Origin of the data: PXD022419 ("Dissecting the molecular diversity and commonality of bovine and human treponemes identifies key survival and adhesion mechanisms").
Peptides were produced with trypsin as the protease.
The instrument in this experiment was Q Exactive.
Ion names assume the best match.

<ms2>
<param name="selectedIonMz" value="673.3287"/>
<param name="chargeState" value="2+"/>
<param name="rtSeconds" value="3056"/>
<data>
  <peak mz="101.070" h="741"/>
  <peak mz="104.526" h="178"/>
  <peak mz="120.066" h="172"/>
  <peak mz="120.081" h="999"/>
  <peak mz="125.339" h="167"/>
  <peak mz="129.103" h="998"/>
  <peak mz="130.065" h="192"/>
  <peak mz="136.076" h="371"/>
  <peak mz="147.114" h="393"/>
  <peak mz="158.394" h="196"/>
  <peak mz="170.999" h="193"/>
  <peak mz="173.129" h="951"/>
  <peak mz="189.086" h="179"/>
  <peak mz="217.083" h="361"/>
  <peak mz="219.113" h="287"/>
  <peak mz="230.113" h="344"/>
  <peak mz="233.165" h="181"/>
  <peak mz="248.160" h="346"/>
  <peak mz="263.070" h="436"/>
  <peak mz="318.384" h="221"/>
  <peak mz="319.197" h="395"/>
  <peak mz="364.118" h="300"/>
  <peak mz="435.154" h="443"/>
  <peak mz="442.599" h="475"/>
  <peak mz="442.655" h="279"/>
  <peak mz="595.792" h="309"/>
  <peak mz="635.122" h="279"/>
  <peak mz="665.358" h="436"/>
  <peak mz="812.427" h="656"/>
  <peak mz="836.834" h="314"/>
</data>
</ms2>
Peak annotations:
- y1, 147.114
- y2, 248.160
- y3, 319.197
- y6, 665.358
- y7, 812.427
- b2, 217.083
- b3, 364.118
- b4, 435.154
- y1-18, 129.103
- a2, 189.086
- imm Q, 101.070
- imm F, 120.081
Possible sequences:
1) TDM[+15.9949]AVFAQFATK: firm
Mods: oxidation on M3 | Theoretical neutral mass: 1344.6384 Da | Precursor error: +3.3 ppm | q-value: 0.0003 | Neutral mass: 1344.643 Da | Stretches of unproven order: T1-D2, A7-F9